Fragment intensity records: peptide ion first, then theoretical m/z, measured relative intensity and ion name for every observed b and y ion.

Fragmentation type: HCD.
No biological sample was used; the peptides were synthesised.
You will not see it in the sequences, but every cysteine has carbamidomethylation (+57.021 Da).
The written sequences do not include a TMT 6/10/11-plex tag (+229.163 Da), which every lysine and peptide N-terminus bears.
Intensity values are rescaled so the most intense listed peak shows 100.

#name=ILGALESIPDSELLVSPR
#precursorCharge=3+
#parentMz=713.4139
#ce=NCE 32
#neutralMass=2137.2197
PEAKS
175.119, 4 (y1)
272.172, 8 (y2)
343.254, 6 (b1)
359.204, 26 (y3)
456.338, 4 (b2)
458.272, 17 (y4)
513.360, 3 (b3)
556.801, 32 (y10 2+)
571.356, 14 (y5)
584.397, 43 (b4)
684.440, 13 (y6)
697.481, 37 (b5)
813.483, 6 (y7)
826.524, 22 (b6)
900.515, 17 (y8)
913.556, 40 (b7)
1015.542, 8 (y9)
1026.640, 17 (b8)
1112.595, 100 (y10)

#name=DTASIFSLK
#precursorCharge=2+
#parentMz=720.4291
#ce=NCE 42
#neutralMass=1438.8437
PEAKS
345.197, 100 (b1)
376.276, 95 (y1)
446.245, 50 (b2)
489.360, 29 (y2)
517.282, 44 (b3)
576.392, 34 (y3)
604.314, 90 (b4)
717.398, 38 (b5)
723.460, 36 (y4)
864.466, 24 (b6)
923.576, 11 (y6)
951.498, 18 (b7)
994.613, 6 (y7)
1064.583, 3 (b8)
1095.661, 7 (y8)

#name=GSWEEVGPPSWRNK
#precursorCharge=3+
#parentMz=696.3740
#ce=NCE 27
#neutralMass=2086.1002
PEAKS
287.192, 7 (b1)
374.224, 8 (b2)
376.276, 17 (y1)
416.753, 6 (y4 2+)
490.319, 12 (y2)
557.322, 27 (y7 2+)
560.303, 8 (b3)
585.833, 35 (y8 2+)
635.367, 100 (y9 2+)
689.346, 23 (b4)
699.888, 43 (y10 2+)
764.409, 12 (y11 2+)
799.402, 8 (b12 2+)
818.388, 47 (b5)
857.449, 11 (y12 2+)
900.965, 9 (y13 2+)
917.457, 18 (b6)
974.478, 22 (b7)
1016.584, 6 (y6)

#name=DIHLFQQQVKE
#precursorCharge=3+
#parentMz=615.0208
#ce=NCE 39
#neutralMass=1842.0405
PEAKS
148.060, 3 (y1)
298.174, 100 (b3 2+)
345.197, 47 (b1)
354.716, 39 (b4 2+)
428.250, 11 (b5 2+)
458.281, 64 (b2)
492.279, 14 (b6 2+)
505.318, 45 (y2)
556.309, 8 (b7 2+)
595.340, 98 (b3)
604.387, 29 (y3)
620.338, 2 (b8 2+)
708.424, 20 (b4)
732.445, 17 (y4)
855.493, 8 (b5)
860.504, 11 (y5)
983.551, 2 (b6)
988.562, 5 (y6)
1135.631, 2 (y7)

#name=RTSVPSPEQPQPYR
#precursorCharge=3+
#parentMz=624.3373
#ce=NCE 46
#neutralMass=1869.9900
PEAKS
175.119, 79 (y1)
193.639, 9 (b1 2+)
218.121, 1 (y3 2+)
244.163, 8 (b2 2+)
282.150, 2 (y4 2+)
287.679, 43 (b3 2+)
330.677, 1 (y5 2+)
337.213, 13 (b4 2+)
338.182, 7 (y2)
385.740, 21 (b5 2+)
429.256, 27 (b6 2+)
435.235, 74 (y3)
477.782, 6 (b7 2+)
487.319, 6 (b2)
542.303, 21 (b8 2+)
563.294, 10 (y4)
574.351, 34 (b3)
606.333, 9 (b9 2+)
660.346, 100 (y5)
673.419, 38 (b4)
788.405, 19 (y6)
857.504, 16 (b6)
917.448, 16 (y7)
1014.500, 20 (y8)
1083.600, 10 (b8)
1101.532, 8 (y9)
1198.585, 7 (y10)
1211.658, 1 (b9)

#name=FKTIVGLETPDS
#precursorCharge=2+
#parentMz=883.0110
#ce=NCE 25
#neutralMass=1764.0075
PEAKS
318.130, 38 (y3)
419.177, 12 (y4)
548.220, 1 (y5)
552.863, 3 (b6 2+)
609.405, 10 (b7 2+)
673.926, 32 (b8 2+)
718.325, 3 (y7)
724.450, 100 (b9 2+)
734.497, 1 (b2)
772.976, 1 (b10 2+)
817.394, 1 (y8)
830.490, 33 (b11 2+)
835.544, 1 (b3)
948.628, 2 (b4)
1047.697, 5 (b5)
1104.718, 1 (b6)
1217.802, 3 (b7)
1346.845, 5 (b8)
1447.892, 9 (b9)

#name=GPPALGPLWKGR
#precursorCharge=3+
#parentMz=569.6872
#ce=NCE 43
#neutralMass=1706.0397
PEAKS
175.119, 26 (y1)
232.140, 12 (y2)
287.192, 76 (b1)
384.244, 35 (b2)
388.242, 6 (y4 2+)
444.784, 2 (y5 2+)
481.297, 4 (b3)
493.311, 17 (y6 2+)
521.822, 19 (y7 2+)
552.334, 100 (b4)
578.364, 9 (y8 2+)
589.398, 8 (y3)
613.882, 9 (y9 2+)
662.409, 30 (y10 2+)
665.418, 25 (b5)
710.935, 36 (y11 2+)
722.440, 51 (b6)
738.461, 3 (b10 2+)
766.971, 8 (b11 2+)
775.478, 55 (y4)
888.562, 6 (y5)
932.577, 6 (b8)
985.614, 14 (y6)
1042.636, 27 (y7)
1155.720, 8 (y8)
1226.757, 8 (y9)
1323.810, 17 (y10)